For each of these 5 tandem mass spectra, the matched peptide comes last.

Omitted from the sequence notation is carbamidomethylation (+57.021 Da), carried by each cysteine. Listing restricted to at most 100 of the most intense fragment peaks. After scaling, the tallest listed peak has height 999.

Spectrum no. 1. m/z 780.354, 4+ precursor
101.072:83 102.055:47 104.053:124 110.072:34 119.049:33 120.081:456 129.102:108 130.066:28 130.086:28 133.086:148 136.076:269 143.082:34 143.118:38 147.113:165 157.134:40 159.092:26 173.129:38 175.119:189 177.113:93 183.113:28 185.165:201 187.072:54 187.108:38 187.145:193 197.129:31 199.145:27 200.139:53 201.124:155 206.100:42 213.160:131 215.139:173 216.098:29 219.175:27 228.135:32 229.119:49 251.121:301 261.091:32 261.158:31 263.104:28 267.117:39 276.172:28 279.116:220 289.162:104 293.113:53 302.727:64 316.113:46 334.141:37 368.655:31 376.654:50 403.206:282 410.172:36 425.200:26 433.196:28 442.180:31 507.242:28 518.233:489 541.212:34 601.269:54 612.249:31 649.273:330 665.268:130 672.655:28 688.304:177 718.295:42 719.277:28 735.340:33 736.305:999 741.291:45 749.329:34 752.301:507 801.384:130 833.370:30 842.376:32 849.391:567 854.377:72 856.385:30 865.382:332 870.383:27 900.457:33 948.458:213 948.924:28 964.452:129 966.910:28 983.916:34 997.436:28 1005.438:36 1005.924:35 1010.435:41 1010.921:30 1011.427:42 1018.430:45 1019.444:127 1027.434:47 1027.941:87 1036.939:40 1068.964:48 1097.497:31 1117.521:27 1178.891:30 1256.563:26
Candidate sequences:
  MFFDAELSQM[+15.9949]QTHVSDTSVVLSMDNNR [0.98]
Marked peaks:
m/z 101.072: immonium Q
m/z 102.055: immonium E
m/z 104.053: immonium M
m/z 110.072: immonium H
m/z 120.081: immonium F
m/z 173.129: LS-CO internal
m/z 175.119: y1
m/z 183.113: LS-H2O internal
m/z 185.165: VL-CO internal
m/z 187.072: DA internal
m/z 187.108: VS internal
m/z 199.145: VV internal
m/z 201.124: LS internal
m/z 213.160: VL internal
m/z 216.098: SQ internal
m/z 251.121: a2
m/z 263.104: FD internal
m/z 279.116: b2
m/z 289.162: y2
m/z 316.113: DAE internal
m/z 334.141: FDA internal
m/z 368.655: y6^2+
m/z 403.206: y3
m/z 410.172: FFD internal
m/z 425.200: y7^2+
m/z 518.233: y4
m/z 541.212: b4
m/z 612.249: b5
m/z 649.273: y5
m/z 718.295: y6-H2O
m/z 719.277: y6-NH3
m/z 736.305: y6
m/z 741.291: b6
m/z 849.391: y7
m/z 854.377: b7
m/z 948.458: y8
m/z 983.916: b17-H2O^2+
m/z 1027.434: b18-H2O^2+
m/z 1027.941: b18-H2O^2+ M+1

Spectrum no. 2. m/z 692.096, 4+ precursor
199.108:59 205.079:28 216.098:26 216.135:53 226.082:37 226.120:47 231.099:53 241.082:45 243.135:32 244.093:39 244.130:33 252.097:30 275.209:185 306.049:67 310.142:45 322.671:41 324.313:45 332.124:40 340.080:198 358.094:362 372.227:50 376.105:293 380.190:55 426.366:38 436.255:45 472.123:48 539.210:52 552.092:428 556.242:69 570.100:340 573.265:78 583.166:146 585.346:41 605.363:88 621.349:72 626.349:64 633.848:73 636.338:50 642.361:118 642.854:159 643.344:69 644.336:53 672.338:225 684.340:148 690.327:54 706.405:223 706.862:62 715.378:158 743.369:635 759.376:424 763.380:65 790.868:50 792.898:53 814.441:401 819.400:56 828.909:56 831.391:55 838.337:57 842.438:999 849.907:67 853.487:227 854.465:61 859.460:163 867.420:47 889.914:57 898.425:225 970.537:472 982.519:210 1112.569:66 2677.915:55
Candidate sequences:
  ADRETVAVKPTENNEEEFTSKDKK [0.99]
Marked peaks:
m/z 199.108: PT internal
m/z 216.098: EN-CO internal
m/z 216.135: SK internal
m/z 226.082: EN-H2O internal
m/z 231.099: ET internal
m/z 244.093: EN internal
m/z 244.130: KD internal
m/z 275.209: y2
m/z 372.227: y3-H2O
m/z 556.242: b5-NH3
m/z 573.265: b5
m/z 605.363: y5
m/z 644.336: a6
m/z 672.338: b6
m/z 706.405: y6
m/z 715.378: a7
m/z 743.369: b7
m/z 763.380: b14^2+
m/z 790.868: y13-NH3^2+
m/z 814.441: a8
m/z 819.400: b15-NH3^2+
m/z 842.438: b8
m/z 849.907: y14^2+
m/z 853.487: y7
m/z 889.914: y15-NH3^2+
m/z 898.425: y15^2+
m/z 970.537: b9
m/z 982.519: y8

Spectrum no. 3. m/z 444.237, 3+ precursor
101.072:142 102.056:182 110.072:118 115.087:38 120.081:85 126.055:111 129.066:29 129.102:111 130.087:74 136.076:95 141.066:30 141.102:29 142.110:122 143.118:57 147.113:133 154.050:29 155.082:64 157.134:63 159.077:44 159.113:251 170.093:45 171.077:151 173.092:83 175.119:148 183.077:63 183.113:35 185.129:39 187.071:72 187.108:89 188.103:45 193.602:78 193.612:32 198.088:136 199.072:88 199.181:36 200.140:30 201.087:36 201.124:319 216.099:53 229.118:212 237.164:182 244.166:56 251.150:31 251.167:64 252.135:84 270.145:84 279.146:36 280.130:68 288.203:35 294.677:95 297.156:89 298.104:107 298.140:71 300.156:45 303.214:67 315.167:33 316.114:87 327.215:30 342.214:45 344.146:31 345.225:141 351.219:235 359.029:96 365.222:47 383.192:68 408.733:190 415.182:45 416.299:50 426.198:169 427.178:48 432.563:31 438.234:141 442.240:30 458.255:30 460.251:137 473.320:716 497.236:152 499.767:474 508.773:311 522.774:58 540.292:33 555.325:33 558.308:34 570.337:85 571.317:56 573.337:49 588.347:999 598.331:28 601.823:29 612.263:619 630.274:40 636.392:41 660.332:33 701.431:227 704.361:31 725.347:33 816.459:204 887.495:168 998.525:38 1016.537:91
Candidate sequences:
  QSVEADIN[+0.9840]GLRK [0.99]
Marked peaks:
m/z 101.072: a1
m/z 102.056: immonium E
m/z 129.102: y1-H2O
m/z 130.087: y1-NH3
m/z 147.113: y1
m/z 159.077: AD-CO internal
m/z 159.113: SV-CO internal
m/z 173.092: EA-CO internal
m/z 183.077: EA-H2O internal
m/z 187.071: AD internal
m/z 187.108: SV internal
m/z 188.103: a2
m/z 198.088: b2-H2O
m/z 199.072: b2-NH3
m/z 200.140: y3-NH3^2+
m/z 201.087: EA internal
m/z 201.124: VE-CO internal
m/z 216.099: b2
m/z 229.118: VE internal
m/z 237.164: y4^2+
m/z 294.677: y5^2+
m/z 297.156: b3-H2O
m/z 298.104: EAD-H2O internal
m/z 298.140: b3-NH3
m/z 300.156: VEA internal
m/z 303.214: y2
m/z 315.167: b3
m/z 316.114: EAD internal
m/z 327.215: GLR internal
m/z 344.146: DIN[+0.9840] internal
m/z 351.219: y6^2+
m/z 408.733: y7^2+
m/z 415.182: VEAD internal
m/z 416.299: y3
m/z 426.198: b4-H2O
m/z 438.234: parent-H2O^3+
m/z 442.240: N[+0.9840]GLR internal
m/z 473.320: y4
m/z 497.236: b5-H2O
m/z 499.767: y9-H2O^2+
m/z 508.773: y9^2+
m/z 558.308: y10^2+
m/z 571.317: y5-NH3
m/z 588.347: y5
m/z 601.823: y11^2+
m/z 612.263: b6-H2O
m/z 630.274: b6
m/z 701.431: y6
m/z 725.347: b7-H2O
m/z 816.459: y7
m/z 887.495: y8
m/z 998.525: y9-H2O
m/z 1016.537: y9

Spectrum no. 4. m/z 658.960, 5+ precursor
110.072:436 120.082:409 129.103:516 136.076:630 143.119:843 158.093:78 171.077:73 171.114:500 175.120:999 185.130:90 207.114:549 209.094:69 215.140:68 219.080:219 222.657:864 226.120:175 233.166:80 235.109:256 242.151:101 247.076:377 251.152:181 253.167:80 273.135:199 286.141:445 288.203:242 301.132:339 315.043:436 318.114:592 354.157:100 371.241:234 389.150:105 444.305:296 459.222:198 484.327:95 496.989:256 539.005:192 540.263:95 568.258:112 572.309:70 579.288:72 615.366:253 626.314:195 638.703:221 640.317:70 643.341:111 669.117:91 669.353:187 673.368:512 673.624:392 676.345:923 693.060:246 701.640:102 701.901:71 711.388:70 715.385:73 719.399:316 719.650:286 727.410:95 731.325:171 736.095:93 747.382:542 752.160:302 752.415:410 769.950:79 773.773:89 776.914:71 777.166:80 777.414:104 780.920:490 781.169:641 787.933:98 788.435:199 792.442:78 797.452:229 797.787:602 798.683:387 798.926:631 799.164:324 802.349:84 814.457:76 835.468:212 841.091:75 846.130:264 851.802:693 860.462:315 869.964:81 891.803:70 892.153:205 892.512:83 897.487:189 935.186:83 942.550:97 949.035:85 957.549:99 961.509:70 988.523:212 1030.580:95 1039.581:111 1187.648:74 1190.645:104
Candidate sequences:
  VADMALHYANKYNIMLVRLNSKWDLRR [0.99]
Marked peaks:
m/z 110.072: immonium H
m/z 136.076: immonium Y
m/z 143.119: a2
m/z 158.093: y1-NH3
m/z 171.114: b2
m/z 175.120: y1
m/z 222.657: y3^2+
m/z 286.141: b3
m/z 318.114: ADM internal
m/z 389.150: ADMA internal
m/z 444.305: y3
m/z 579.288: b15^3+
m/z 638.703: y15^3+
m/z 693.060: y16^3+
m/z 727.410: y5-H2O
m/z 769.950: y12-NH3^2+
m/z 773.773: y18^3+
m/z 797.452: y19^3+
m/z 797.787: y19^3+ M+1
m/z 835.468: y13-NH3^2+
m/z 851.802: y20^3+
m/z 897.487: y21^3+
m/z 935.186: y22^3+
m/z 949.035: y15-NH3^2+
m/z 957.549: y15^2+
m/z 1030.580: y16-NH3^2+

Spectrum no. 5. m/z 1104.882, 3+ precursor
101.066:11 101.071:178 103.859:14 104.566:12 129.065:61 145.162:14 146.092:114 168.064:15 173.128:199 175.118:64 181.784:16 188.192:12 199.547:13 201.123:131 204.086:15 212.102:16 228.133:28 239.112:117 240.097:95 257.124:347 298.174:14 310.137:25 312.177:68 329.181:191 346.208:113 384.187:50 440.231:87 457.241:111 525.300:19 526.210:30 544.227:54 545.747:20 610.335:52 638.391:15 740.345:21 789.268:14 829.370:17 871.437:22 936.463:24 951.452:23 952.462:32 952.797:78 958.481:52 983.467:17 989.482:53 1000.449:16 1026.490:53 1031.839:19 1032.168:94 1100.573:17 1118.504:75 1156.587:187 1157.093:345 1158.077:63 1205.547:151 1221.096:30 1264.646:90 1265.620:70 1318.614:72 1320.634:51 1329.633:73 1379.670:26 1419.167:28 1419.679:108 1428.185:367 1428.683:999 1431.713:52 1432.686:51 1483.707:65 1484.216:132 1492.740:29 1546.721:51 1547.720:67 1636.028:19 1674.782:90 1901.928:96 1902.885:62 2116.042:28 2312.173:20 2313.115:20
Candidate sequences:
  TVQQPTESEPVTINIQDLLSCSNFAVQHR picked at isotope +1 [0.90]
Marked peaks:
m/z 101.071: immonium Q
m/z 173.128: a2
m/z 175.118: y1
m/z 201.123: b2
m/z 228.133: VQ internal
m/z 257.124: QQ internal
m/z 298.174: PVT internal
m/z 312.177: y2
m/z 329.181: b3
m/z 440.231: y3
m/z 457.241: b4
m/z 525.300: PVTIN internal
m/z 610.335: y5
m/z 829.370: y14-NH3^2+
m/z 871.437: y7
m/z 951.452: y16^2+
m/z 958.481: y8
m/z 1000.449: b9
m/z 1118.504: y9
m/z 1156.587: y20^2+
m/z 1157.093: y20^2+ M+1
m/z 1205.547: y10
m/z 1221.096: y21^2+
m/z 1264.646: y22^2+
m/z 1318.614: y11
m/z 1320.634: y23-NH3^2+
m/z 1379.670: y24^2+
m/z 1419.167: y25-H2O^2+
m/z 1419.679: y25-NH3^2+
m/z 1428.185: y25^2+
m/z 1428.683: y25^2+ M+1
m/z 1431.713: y12
m/z 1483.707: y26-NH3^2+
m/z 1484.216: y26-NH3^2+ M+1
m/z 1546.721: y13
m/z 1547.720: y27-NH3^2+
m/z 1674.782: y14
m/z 1901.928: y16
m/z 2116.042: y18
m/z 2312.173: y20

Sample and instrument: The specimen is from Homo sapiens. The protease here was trypsin. Fragmentation by HCD.